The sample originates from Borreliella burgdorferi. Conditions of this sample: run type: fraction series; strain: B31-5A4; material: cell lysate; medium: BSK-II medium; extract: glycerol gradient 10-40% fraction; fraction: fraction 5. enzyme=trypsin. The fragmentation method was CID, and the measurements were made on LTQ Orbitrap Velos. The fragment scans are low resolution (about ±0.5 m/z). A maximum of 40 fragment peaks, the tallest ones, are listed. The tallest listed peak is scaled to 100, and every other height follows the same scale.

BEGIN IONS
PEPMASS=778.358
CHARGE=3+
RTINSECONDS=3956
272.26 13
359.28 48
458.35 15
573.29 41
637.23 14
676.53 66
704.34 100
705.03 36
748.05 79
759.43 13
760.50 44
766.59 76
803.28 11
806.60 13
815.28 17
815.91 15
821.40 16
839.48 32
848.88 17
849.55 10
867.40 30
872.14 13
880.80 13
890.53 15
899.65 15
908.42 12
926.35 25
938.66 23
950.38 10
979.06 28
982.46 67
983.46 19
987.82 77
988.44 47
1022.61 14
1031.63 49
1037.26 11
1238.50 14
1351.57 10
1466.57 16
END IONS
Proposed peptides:
#1 ISGDYTTTSPTNIDYMDVSPR, 99%
PTMs: none; Chemical formula: C99H153N25O38S; Explained intensity: 77%; Bond coverage: 12 of 20; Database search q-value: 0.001; Protein match: DNA-directed RNA polymerase subunit beta (rpoB, Q59191); Protein positions: 590-610; Taxon: Borreliella burgdorferi; Observed mass: 2332.052 Da; Order not shown by the fragments: I1-Y5, P10-N12, P20-R21
Fragment assignments: 272.26 = y2, 359.28 = y3, 458.35 = y4, 573.29 = y5, 704.34 = y6, 867.40 = y7, 982.46 = y8, 748.05 = y13++, 848.88 = y15++, 899.65 = y16++, 637.23 = b6, 839.48 = b8, 926.35 = b9, 1238.50 = b12, 1351.57 = b13, 676.53 = b13++, 1466.57 = b14, 815.28 = b15++, 880.80 = b16++, 938.66 = b17++, 987.82 = b18++, 1031.63 = b19++, 890.53 = y16-H2O++, 821.40 = b8-H2O, 908.42 = b9-H2O, 806.60 = b15-H2O++, 872.14 = b16-H2O++, 979.06 = b18-H2O++, 1022.61 = b19-H2O++, 983.46 = y8 13C